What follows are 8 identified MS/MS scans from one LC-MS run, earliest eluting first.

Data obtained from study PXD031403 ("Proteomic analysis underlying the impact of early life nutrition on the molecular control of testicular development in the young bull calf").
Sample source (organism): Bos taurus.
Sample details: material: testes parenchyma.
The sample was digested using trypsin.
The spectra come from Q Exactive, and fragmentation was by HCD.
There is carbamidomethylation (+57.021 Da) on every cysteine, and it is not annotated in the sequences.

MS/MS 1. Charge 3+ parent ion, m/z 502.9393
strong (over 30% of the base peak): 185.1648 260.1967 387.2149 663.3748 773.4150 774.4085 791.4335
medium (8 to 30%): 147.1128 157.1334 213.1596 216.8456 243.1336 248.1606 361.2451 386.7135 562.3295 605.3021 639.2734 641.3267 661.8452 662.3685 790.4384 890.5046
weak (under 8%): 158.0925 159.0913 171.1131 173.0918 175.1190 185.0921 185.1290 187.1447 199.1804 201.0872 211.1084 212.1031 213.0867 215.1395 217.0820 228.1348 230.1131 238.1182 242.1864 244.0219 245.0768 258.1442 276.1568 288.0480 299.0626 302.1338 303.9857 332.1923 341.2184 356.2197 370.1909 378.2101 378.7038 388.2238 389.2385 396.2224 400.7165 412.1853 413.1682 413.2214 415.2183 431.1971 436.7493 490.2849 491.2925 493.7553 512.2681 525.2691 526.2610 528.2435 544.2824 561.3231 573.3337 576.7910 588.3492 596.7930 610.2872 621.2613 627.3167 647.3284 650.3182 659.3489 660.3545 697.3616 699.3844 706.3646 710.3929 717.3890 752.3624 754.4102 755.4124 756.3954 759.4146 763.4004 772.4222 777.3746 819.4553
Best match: LAIGEGQQHQLGGAK, probability 90%
Formula: C64H107N21O21; Backbone bonds with an ion: 9 of 14; Organism: Bos taurus
Annotated peaks:
605.30	y12(2+)
147.11	y1
661.85	y13(2+)
157.13	a2
185.13	b2
512.27	y10(2+)
697.36	y14(2+)
710.39	y7
332.19	y4
258.14	y3-NH3
573.33	y6
576.79	y11(2+)
596.79	y12-NH3(2+)
Probable second peptide in the scan: LVQTAELTK, 2+, precursor 501.79. Ions: b2 213.16, y2 248.16, b3 341.22, y3 361.25, y4 490.28, y5 561.32, y6 662.37

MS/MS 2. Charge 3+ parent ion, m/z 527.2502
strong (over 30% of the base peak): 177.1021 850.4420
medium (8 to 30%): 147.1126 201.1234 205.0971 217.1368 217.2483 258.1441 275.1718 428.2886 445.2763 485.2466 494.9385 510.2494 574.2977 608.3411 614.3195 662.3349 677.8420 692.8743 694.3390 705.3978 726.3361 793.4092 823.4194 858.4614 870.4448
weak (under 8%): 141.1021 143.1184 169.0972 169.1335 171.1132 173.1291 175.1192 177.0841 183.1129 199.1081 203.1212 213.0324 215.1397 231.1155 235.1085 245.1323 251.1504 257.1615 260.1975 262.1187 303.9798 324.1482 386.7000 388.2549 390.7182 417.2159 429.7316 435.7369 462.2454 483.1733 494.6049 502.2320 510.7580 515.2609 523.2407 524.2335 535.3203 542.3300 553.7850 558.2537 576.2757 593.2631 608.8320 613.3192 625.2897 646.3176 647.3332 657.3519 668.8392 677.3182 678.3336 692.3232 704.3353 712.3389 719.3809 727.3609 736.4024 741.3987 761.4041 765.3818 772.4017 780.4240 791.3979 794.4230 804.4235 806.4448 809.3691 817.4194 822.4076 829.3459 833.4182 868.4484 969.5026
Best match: GACANHVSTM[+15.9949]AGFLK, probability 90%
Formula: C66H106N20O21S2; Backbone bonds with an ion: 8 of 14; Organism: Bos taurus
Annotated peaks:
147.11	y1
694.34	y13-CH4SO(2+)
726.34	y13(2+)
870.44	y8
260.20	y2
969.50	y9
765.38	y7-H2O
553.79	y10(2+)
535.32	y5
646.32	y12(2+)

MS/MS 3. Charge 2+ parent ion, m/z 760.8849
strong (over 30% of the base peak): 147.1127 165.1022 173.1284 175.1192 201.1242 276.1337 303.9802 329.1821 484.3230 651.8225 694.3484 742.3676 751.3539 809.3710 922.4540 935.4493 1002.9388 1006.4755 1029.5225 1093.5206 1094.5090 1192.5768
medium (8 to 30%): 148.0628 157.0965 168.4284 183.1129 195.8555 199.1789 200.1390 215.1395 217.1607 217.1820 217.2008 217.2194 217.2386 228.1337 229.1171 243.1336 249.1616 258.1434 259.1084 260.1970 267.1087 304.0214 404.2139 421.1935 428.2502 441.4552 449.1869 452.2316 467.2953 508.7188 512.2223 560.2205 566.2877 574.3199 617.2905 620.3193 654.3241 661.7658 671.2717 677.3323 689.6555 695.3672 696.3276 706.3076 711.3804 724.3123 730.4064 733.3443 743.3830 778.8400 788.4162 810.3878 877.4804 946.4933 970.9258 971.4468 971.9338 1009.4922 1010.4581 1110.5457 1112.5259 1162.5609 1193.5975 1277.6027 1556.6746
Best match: TVQVSAM[+15.9949]EDGNIIK, probability 99%
Formula: C63H109N17O24S; Backbone bonds with an ion: 7 of 13; Organism: Bos taurus
Annotated peaks:
1093.52	y10
329.18	b3
173.13	a2
201.12	b2
147.11	y1
1192.58	y11
1029.52	y10-CH4SO
651.82	y12-H2O(2+)
935.45	y8
788.42	y7
260.20	y2
428.25	b4
183.11	b2-H2O
258.14	internal VSA

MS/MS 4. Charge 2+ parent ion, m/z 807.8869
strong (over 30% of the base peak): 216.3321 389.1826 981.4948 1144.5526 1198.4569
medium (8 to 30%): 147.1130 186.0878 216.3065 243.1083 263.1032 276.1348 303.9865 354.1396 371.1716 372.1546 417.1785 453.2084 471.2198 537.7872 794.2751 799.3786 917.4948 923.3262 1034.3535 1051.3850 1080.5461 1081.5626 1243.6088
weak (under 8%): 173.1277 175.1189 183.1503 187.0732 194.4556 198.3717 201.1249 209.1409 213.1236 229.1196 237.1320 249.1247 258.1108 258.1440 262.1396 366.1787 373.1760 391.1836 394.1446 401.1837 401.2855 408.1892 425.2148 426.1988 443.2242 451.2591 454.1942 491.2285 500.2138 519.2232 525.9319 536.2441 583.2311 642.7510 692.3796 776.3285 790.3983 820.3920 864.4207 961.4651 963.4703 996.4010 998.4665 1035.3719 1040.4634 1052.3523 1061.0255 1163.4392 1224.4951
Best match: EGGQVYGTMSGM[+15.9949]LIR, probability 95% / EGGQVYGTM[+15.9949]SGMLIR, probability 5%
Too few site-determining ions to place the modification firmly.
Formula: C67H111N19O23S2; Backbone bonds with an ion: 7 of 14; Organism: Bos taurus
Annotated peaks (top candidate):
1144.55	y10
981.49	y9
354.14	b4-H2O
917.49	y9-CH4SO
372.15	b4
243.11	internal GGQ
453.21	b5-H2O
1243.61	y11
799.38	precursor-NH3(2+)
471.22	b5
175.12	y1
692.38	y6
443.22	a5
401.29	y3
454.19	b5-NH3
963.47	y9-H2O
187.07	b2

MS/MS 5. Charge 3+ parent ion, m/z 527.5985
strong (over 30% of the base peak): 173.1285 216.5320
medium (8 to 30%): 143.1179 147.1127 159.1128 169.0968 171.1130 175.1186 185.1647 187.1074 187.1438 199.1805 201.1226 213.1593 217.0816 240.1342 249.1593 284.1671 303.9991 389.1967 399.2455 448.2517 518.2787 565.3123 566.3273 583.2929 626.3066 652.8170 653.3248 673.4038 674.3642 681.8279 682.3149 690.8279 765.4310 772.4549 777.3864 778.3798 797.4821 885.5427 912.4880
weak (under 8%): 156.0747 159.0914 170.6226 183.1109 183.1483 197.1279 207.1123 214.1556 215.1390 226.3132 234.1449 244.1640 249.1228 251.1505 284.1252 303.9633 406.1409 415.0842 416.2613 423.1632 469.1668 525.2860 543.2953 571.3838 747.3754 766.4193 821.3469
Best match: SLESDHFSYVQLR, probability 90%
Formula: C70H105N19O23; Backbone bonds with an ion: 8 of 12; Organism: Bos taurus
Annotated peaks:
173.13	a2
681.83	y11-H2O(2+)
201.12	b2
765.43	y6
912.49	y7
690.83	y11(2+)
626.31	y10(2+)
175.12	y1
682.31	y11-NH3(2+)
525.29	y8(2+)
469.17	internal ESDH
747.38	y12(2+)
416.26	y3
183.11	b2-H2O

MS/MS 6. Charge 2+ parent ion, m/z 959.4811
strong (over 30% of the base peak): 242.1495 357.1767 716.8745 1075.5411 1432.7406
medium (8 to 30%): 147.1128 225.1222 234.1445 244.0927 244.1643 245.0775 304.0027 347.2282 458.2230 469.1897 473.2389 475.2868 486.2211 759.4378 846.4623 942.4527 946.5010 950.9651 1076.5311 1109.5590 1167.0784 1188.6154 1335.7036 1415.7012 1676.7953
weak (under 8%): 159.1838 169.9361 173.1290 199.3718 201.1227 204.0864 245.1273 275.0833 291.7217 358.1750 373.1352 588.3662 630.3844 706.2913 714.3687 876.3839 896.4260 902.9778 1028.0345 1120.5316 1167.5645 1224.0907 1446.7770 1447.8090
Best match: LQDEPFLDNSGNIQLSK, probability 99%
Formula: C83H132N22O30; Backbone bonds with an ion: 13 of 16; Organism: Bos taurus
Annotated peaks:
1432.74	y13
242.15	b2
1075.54	y10
357.18	b3
716.87	y13(2+)
486.22	b4
234.14	y2
1676.80	y15
347.23	y3
1188.62	y11
846.46	y8
475.29	y4
225.12	b2-NH3
244.09	internal QD
458.22	a4
1335.70	y12
759.44	y7
469.19	b4-NH3
147.11	y1
1415.70	y13-NH3
950.97	precursor-NH3(2+)
245.08	internal DE
473.24	internal PFLD
373.14	internal QDE
245.13	internal PF
588.37	y5
201.12	internal LS
173.13	internal LS-CO

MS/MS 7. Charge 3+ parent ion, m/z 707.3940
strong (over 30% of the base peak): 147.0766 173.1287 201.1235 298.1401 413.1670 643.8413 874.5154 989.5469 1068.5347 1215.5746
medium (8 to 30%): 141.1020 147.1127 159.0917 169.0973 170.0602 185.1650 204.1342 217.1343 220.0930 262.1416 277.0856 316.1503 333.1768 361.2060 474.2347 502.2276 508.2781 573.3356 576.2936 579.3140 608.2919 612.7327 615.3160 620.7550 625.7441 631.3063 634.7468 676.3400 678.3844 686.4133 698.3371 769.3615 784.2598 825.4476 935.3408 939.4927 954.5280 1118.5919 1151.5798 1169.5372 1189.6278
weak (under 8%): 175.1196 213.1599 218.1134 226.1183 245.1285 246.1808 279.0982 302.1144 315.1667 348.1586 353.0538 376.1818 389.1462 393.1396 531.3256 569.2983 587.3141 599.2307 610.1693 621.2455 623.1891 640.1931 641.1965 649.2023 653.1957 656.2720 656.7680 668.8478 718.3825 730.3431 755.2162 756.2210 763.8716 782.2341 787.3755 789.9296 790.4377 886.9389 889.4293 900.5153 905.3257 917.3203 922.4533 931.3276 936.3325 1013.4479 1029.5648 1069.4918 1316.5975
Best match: VISELHGKNIEDVIAQGIGK, probability 90%
Formula: C93H158N26O30; Backbone bonds with an ion: 8 of 19
Annotated peaks:
185.17	a2
147.11	y1
573.34	y6
686.41	y7
204.13	y2
213.16	b2
790.44	y15(2+) iso1
900.52	y9
1029.56	y10
718.38	b7-H2O
789.93	y15(2+)
Probable second peptide in the scan: TVM[+15.9949]ENFVAFVDK, 2+, precursor 708.35. Ions: b2 201.12, y2 262.14, b3 348.16, y3 361.21, y4 508.28, y5 579.31, y6 678.38, y7 825.45, y8 939.49, y9 1068.53, y10 1215.57

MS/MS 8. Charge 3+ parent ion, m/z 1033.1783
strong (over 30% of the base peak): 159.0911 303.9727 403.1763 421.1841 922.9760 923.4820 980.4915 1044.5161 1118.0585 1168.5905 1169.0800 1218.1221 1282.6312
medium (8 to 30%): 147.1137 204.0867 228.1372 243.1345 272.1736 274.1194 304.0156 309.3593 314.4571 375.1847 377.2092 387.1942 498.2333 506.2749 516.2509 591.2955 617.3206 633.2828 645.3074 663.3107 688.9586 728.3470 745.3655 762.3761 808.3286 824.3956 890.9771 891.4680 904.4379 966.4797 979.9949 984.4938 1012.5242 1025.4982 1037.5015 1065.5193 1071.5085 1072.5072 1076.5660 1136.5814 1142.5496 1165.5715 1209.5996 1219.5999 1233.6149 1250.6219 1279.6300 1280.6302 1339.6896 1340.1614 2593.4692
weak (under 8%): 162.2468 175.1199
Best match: FSWIEVTFENPQVQIHASPEHVVM[+15.9949]TR, probability 98%
Formula: C140H209N37O41S; Backbone bonds with an ion: 13 of 25; Organism: Bos taurus
Annotated peaks:
923.48	y16(2+) iso1
159.09	immonium W
1168.59	y20(2+)
403.18	b3-H2O
922.98	y16(2+)
1282.63	y22(2+)
1118.06	y19(2+)
1218.12	y21(2+)
980.49	y17(2+) iso1
421.18	b3
1044.52	y18(2+)
979.99	y17(2+)
1136.58	y20-CH4SO(2+)
1209.60	y21-NH3(2+)
1280.63	y11 iso1
663.31	b5
1012.52	y18-CH4SO(2+)
966.48	y8-H2O
1279.63	y11
243.13	internal IE
984.49	y8
1142.55	y10
645.31	b5-H2O
762.38	b6
890.98	y16-CH4SO(2+)
516.25	b4-H2O
1071.51	y9
274.12	internal SW
175.12	y1